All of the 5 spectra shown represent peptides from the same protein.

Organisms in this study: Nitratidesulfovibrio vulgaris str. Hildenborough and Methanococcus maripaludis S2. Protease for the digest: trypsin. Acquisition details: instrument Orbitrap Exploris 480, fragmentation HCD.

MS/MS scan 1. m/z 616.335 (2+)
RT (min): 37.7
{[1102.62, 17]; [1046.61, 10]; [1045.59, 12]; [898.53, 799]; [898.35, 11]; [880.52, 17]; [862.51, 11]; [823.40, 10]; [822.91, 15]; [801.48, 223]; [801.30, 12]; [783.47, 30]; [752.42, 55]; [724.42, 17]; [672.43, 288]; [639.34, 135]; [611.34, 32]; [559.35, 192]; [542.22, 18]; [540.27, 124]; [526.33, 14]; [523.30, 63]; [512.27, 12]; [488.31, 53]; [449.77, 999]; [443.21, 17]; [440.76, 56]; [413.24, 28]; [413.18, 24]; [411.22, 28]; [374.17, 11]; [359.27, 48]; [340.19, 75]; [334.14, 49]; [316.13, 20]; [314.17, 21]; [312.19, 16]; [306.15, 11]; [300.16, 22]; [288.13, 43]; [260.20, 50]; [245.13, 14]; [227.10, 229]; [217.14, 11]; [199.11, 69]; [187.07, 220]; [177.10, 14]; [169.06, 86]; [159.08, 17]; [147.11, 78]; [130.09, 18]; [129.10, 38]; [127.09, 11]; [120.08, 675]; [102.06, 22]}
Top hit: EGFPEIAEVLK, high
Annotation:
a1: 102.06
immonium F: 120.08
y1-H2O: 129.10
y1-NH3: 130.09
y1: 147.11
a2: 159.08
b2-H2O: 169.06
b2: 187.07
int(PE-CO): 199.11
int(FP-CO): 217.14
int(PE): 227.10
int(FP): 245.13
y2: 260.20
int(AEV): 300.16
a3: 306.15
int(EIA): 314.17
b3-H2O: 316.13
b3: 334.14
int(PEI): 340.19
y3: 359.27
int(FPE): 374.17
int(PEIA): 411.22
b4-H2O: 413.18
int(IAEV): 413.24
y8-H2O++: 440.76
int(EIAE): 443.21
y8++: 449.77
y4: 488.31
y9++: 523.30
int(PEIAE): 540.27
y5: 559.35
int(PEIAEV): 639.34
y6: 672.43
y7-H2O: 783.47
y7: 801.48
y8-H2O: 880.52
y8: 898.53
y9: 1045.59
y10: 1102.62

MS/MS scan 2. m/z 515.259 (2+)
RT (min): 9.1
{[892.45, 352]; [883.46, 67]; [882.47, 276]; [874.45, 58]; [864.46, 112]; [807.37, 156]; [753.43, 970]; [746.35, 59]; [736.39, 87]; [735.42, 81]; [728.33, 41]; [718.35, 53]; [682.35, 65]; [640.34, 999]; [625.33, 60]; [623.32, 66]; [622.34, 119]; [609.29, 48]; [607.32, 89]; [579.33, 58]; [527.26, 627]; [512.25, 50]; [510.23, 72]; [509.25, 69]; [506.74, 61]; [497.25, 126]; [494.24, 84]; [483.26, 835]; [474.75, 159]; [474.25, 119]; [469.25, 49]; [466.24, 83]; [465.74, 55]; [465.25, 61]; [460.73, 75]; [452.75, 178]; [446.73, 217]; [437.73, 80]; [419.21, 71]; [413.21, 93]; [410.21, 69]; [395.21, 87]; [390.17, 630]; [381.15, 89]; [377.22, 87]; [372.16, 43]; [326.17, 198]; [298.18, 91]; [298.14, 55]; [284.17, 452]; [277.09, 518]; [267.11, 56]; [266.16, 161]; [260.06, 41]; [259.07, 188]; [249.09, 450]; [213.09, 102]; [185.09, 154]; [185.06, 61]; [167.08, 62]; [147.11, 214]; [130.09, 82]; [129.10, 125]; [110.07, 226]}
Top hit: M[+15.9949]ELINEHK, high
Annotation:
immonium H: 110.07
y1-H2O: 129.10
y1-NH3: 130.09
y1: 147.11
b2-CH4SO: 213.09
a2: 249.09
b2-H2O: 259.07
y2-H2O: 266.16
int(EH): 267.11
b2: 277.09
y2: 284.17
b3-CH4SO: 326.17
b3-H2O: 372.16
y6++: 377.22
int(NEH): 381.15
b3: 390.17
y3-H2O: 395.21
y3: 413.21
precursor-CH4SO++: 483.26
int(INEH): 494.24
precursor-NH3++: 506.74
y4-H2O: 509.25
y4-NH3: 510.23
y4: 527.26
y5-H2O: 622.34
y5-NH3: 623.32
y5: 640.34
b6-CH4SO: 682.35
b6-H2O: 728.33
y6-H2O: 735.42
b6: 746.35
y6: 753.43
y7-H2O: 864.46
y7: 882.47

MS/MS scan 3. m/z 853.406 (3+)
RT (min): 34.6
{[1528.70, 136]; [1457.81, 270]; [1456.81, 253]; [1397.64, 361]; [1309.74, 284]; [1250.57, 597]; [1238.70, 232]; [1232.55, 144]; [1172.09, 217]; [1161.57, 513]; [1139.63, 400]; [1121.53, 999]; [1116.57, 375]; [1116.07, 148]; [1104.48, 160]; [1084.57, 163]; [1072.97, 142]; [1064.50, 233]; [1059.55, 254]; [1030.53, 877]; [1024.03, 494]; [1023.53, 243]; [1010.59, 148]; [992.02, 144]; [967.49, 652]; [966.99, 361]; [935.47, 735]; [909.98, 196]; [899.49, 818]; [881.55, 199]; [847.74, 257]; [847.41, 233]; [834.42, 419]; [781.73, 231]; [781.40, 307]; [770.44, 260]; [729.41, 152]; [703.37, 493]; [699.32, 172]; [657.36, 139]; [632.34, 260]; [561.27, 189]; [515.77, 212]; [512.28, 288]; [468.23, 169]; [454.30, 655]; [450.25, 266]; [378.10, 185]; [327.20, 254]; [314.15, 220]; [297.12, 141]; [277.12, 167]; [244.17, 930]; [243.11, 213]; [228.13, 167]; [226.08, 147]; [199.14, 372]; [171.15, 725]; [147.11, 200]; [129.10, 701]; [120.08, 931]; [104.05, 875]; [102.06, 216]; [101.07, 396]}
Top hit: ATLKENLEMMFEGETMANNEKK, high
Annotation:
immonium E: 102.06
immonium M: 104.05
immonium F: 120.08
y1-H2O: 129.10
y1: 147.11
int(NL): 228.13
int(FE): 277.12
b8++: 450.25
y8++: 468.23
b9++: 515.77
y10++: 561.27
y5: 632.34
b6: 657.36
y12++: 699.32
y6: 703.37
b7: 770.44
y7: 834.42
precursor-NH3+++: 847.74
b8: 899.49
y8: 935.47
b9: 1030.53
y9: 1064.50
y18++: 1072.97
y10: 1121.53
b10: 1161.57
y11-H2O: 1232.55
y11: 1250.57
y12: 1397.64
y13: 1528.70
Probably mixed in: VVQNAIDDM[+15.9949]VFAVEEGKEIPLPK, 3+, precursor 853.11. Ions: b2 199.14, y2 244.17, b3 327.20, y4 454.30, b5 512.28, y8 881.55, y9 1010.59, y10 1139.63, y11 1238.70, y12 1309.74, y13 1456.81

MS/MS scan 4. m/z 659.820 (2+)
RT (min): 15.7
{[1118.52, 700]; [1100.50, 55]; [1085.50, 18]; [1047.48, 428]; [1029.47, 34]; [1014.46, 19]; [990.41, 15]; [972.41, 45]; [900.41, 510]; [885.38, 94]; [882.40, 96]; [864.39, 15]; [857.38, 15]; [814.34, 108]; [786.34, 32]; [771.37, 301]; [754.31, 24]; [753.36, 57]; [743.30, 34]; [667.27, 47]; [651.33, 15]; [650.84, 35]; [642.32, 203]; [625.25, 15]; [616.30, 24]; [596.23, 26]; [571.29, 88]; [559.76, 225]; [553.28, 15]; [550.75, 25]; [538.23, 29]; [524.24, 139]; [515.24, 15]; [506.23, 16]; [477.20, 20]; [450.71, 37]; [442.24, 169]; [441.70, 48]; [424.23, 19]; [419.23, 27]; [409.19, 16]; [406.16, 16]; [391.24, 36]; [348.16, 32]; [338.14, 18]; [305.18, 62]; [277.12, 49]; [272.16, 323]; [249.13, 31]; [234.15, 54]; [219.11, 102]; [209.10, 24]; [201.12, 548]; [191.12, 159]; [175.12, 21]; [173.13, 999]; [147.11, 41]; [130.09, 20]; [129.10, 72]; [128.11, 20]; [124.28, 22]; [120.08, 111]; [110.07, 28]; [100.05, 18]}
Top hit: SIAFEEAEHASK, high
Annotation:
immonium H: 110.07
immonium F: 120.08
y1-H2O: 129.10
y1-NH3: 130.09
y1: 147.11
a2: 173.13
int(AF-CO): 191.12
b2: 201.12
int(HA): 209.10
int(AF): 219.11
y2: 234.15
int(FE-CO): 249.13
b3: 272.16
int(FE): 277.12
y3: 305.18
int(AFE): 348.16
a4: 391.24
int(FEE): 406.16
int(AEHA): 409.19
b4: 419.23
y4-H2O: 424.23
y8-H2O++: 441.70
y4: 442.24
y8++: 450.71
int(AFEE): 477.20
y9-H2O++: 515.24
y9++: 524.24
y10-H2O++: 550.75
y5-H2O: 553.28
y10++: 559.76
y5: 571.29
y11++: 616.30
y6: 642.32
y7-H2O: 753.36
y7: 771.37
y8-H2O: 882.40
y8: 900.41
b9: 1014.46
y9-H2O: 1029.47
y9: 1047.48
b10: 1085.50
y10-H2O: 1100.50
y10: 1118.52

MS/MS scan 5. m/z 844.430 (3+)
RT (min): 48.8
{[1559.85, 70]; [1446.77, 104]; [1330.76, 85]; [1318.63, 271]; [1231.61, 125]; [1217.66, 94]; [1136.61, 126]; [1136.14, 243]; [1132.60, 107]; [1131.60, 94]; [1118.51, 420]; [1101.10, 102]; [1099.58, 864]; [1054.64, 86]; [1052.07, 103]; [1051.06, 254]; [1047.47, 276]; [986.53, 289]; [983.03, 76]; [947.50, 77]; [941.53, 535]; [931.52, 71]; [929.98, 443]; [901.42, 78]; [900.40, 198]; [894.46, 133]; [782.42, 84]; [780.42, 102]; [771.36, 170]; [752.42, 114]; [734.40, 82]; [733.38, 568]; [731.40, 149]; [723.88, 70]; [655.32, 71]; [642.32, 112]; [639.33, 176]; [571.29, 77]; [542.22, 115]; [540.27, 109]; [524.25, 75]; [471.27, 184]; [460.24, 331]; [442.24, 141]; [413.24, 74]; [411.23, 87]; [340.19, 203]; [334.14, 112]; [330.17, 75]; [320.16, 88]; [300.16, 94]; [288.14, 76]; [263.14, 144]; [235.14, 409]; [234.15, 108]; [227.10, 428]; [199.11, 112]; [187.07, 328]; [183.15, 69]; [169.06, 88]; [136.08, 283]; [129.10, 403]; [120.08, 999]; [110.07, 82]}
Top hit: EGFPEIAEVLKSIAFEEAEHASK, high
Annotation:
immonium H: 110.07
immonium F: 120.08
y1-H2O: 129.10
b2-H2O: 169.06
b2: 187.07
int(PE-CO): 199.11
int(PE): 227.10
y2: 234.15
int(AEV): 300.16
b3: 334.14
int(PEI): 340.19
y4: 442.24
y9++: 524.25
int(PEIAE): 540.27
b5-H2O: 542.22
y5: 571.29
int(PEIAEV): 639.33
y6: 642.32
b6-H2O: 655.32
y13++: 723.88
y20+++: 733.38
b14-NH3++: 734.40
y7: 771.36
y14++: 780.42
y16++: 894.46
y8: 900.40
y17++: 929.98
y18++: 986.53
y9: 1047.47
y19++: 1051.06
y20++: 1099.58
y10: 1118.51
y11: 1231.61
y12: 1318.63

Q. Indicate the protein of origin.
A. Rubrerythrin (MMP1136, Q6LY55, Methanococcus maripaludis).

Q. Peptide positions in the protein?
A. MELINEHK (1-8), EGFPEIAEVLK (45-55), EGFPEIAEVLKSIAFEEAEHASK (45-67), SIAFEEAEHASK (56-67), ATLKENLEMMFEGETMANNEKK (77-98).

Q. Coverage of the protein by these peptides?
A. Sequence coverage is 38% (53 of 139 residues).